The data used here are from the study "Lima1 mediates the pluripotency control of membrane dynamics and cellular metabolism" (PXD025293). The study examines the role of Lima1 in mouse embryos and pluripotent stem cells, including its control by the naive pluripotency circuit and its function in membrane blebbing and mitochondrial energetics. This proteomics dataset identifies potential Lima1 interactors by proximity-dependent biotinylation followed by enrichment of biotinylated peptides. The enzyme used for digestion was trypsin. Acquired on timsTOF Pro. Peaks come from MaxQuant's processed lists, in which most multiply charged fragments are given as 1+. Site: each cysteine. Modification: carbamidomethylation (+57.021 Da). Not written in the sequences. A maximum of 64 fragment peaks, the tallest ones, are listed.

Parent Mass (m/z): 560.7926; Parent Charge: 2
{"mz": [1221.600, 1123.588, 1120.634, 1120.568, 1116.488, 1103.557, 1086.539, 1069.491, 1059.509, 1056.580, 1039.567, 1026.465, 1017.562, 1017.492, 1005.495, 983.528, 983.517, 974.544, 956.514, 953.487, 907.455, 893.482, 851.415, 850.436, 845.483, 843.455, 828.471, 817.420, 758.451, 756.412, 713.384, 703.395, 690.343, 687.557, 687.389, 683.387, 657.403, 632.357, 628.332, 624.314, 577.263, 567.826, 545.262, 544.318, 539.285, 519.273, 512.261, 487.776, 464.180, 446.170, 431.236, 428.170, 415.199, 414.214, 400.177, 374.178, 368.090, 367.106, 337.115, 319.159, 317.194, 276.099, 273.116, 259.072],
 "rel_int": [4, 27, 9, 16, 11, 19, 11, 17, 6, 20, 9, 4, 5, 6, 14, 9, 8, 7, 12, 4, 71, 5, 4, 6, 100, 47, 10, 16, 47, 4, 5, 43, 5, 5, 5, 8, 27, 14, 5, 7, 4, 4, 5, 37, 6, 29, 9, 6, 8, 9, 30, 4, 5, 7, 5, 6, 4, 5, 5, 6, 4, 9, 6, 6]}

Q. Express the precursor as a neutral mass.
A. Neutral mass = 2 × (m/z − 1.00728) = 1119.571 Da.

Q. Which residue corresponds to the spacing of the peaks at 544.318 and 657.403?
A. Gap 113.085: leucine or isoleucine (L/I), residue mass 113.084.

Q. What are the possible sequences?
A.
  M(ox)QSTLINAAR [99%]

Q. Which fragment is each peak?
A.
ion	m/z
b2-NH3	259.072
b2	276.099
y3	317.194
y4-NH3	414.214
y4	431.236
b4-H2O	446.170
b4	464.180
y5	544.318
b5	577.263
y6	657.403
b6	690.343
y7	758.451
y8	845.483
y9-NH3	956.514

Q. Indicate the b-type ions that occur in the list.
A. b2, b4, b5 and b6.

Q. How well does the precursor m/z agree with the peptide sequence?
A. Calculation gives m/z 560.7926, hence an error of 0.0 ppm.

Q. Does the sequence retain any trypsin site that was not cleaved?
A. Missed sites: 0.